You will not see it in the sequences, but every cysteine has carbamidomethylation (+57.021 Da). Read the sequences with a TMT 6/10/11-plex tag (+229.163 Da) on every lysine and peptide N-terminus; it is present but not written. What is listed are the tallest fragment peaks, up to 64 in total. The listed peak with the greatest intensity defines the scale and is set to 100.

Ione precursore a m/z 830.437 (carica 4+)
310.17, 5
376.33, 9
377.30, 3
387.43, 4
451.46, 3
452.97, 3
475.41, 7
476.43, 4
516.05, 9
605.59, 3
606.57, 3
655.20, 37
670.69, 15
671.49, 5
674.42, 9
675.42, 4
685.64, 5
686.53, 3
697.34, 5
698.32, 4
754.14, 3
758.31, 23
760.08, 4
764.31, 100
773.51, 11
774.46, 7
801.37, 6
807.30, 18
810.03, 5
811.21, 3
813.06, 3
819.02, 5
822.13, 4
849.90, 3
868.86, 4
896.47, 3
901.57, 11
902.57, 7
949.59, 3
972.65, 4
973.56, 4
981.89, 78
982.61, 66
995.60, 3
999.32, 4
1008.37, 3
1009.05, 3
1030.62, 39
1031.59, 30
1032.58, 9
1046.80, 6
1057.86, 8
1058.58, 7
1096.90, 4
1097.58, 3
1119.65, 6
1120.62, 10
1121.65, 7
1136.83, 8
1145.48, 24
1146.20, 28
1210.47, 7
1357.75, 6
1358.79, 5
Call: IESDVQEPTEPEDDLDIM(ox)LGNKK, high
Molecular formula: C134[13C]12H239N30[15N]3O51S; Monoisotopic mass: 3317.7157 Da; Matched intensity: 35%; Backbone bonds with an ion: 7 of 22; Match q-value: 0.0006; Protein match: Eukaryotic translation initiation factor 2 subunit 2 (EIF2S2, P20042); Position in protein: 103-125; Protein's organism: Homo sapiens; Measured neutral mass: 3317.719 Da; Stretches of unproven order: I1-D4, P8-E10, P11-L19, G20-K22
Annotation:
m/z 981.89: y13^2+
m/z 1030.62: b7
m/z 1031.59: b7 isotope
m/z 1145.48: y16^2+
m/z 901.57: b6
m/z 773.51: b5
m/z 516.05: b7^2+
m/z 674.42: b4
m/z 376.33: y1
m/z 902.57: b6 isotope
m/z 774.46: b5 isotope
m/z 1357.75: b10
m/z 1358.79: b10 isotope
m/z 675.42: b4 isotope
m/z 972.65: y13-18^2+
m/z 377.30: y1 isotope
m/z 452.97: y4^2+

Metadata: The sample was sourced from Homo sapiens. Recorded for this sample: run type: fraction series; strain: Jurkat; material: cells; health: T-cell acute lymphoblastic leukemia cell line; time: 4 hours; tmt channels: vehicle (DMSO) x3, ALV1 1 µM, ALV2 1 µM; fraction: 24. Protease used: trypsin. MS2 spectra: CID, acquired on Orbitrap Fusion Lumos. MS2 resolution: low (0.5 m/z tolerance).